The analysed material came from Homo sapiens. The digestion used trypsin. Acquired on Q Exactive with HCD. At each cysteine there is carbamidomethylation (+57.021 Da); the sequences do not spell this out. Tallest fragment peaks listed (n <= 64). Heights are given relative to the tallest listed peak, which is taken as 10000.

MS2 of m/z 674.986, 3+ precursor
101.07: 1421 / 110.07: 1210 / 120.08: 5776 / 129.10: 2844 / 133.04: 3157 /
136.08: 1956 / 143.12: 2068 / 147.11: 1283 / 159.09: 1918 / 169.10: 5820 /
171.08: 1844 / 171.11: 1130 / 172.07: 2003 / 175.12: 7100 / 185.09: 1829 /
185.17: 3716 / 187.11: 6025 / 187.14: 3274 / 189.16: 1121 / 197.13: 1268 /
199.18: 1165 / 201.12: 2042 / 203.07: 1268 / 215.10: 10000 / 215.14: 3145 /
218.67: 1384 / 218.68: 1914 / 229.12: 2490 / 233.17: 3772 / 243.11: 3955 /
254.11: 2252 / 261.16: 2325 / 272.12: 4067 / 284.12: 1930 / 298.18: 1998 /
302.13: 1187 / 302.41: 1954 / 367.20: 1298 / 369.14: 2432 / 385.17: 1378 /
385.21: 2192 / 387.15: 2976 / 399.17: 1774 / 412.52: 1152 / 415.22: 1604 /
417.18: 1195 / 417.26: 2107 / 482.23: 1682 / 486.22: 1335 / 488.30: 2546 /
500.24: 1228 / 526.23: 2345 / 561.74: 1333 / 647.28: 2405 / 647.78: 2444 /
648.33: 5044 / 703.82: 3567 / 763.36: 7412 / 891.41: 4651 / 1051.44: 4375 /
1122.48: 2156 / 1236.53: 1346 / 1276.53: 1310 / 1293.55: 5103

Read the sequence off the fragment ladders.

The precursor ion at m/z 674.986 carries charge 3+, so its neutral mass is 2021.936 Da.

y ladder (C-terminus first), start = water + proton (19.018):
y1 175.12: +156.10 = R
y? 417.26: +242.14 = a gap consistent with E + L/I, or K + N
y? 488.30: +71.04 = A
y? 648.33: +160.03 = C(+57.02)
y? 763.36: +115.03 = D
y? 891.41: +128.05 = Q
y? 1051.44: +160.03 = C(+57.02)
y? 1122.48: +71.04 = A
y? 1236.53: +114.05 = N
y? 1293.55: +57.02 = G
Taking the last y ion from MH+ leaves 729.39 = a gap, left open

b series (read from the N-terminus; start 1.007, a proton):
b2 215.10: +214.09 = a gap consistent with D + V
b3 302.13: +87.03 = S

Joining the ladders at b 302.13 and y 1293.55: 428.27 = a gap, left open

That gives {214.09}S{428.27}GNACQDCA{242.14}R; these steps do not settle the rest.

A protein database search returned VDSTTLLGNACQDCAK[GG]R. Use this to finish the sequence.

VD accounts for the 214.09 gap (calc. 214.095).
TTLL accounts for the 428.27 gap (calc. 428.263).
K[GG] accounts for the 242.14 gap (calc. 242.138).
The whole peptide comes to 2021.926 Da, against 2021.936 measured.

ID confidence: almost certain
Ions assigned:
immonium Q 101.07
immonium C(cam) 133.04
internal-LG-CO 143.12
internal-LG 171.11
internal-GN 172.07
y1 175.12
a2 187.11
internal-TL-CO 187.14
internal-TL-H2O 197.13
internal-DS 203.07
b2 215.10
internal-TL 215.14
internal-GNA 243.11
b3-H2O 284.12
b3 302.13
b4-H2O 385.17
y2 417.26
b5-H2O 486.22
y3 488.30
y7++ 526.23
y8++ 561.74
y10++ 647.28
y10++ isotope 647.78
y4 648.33
y11++ 703.82
y5 763.36
y6 891.41
y7 1051.44
y8 1122.48
y9 1236.53
y10-NH3 1276.53
y10 1293.55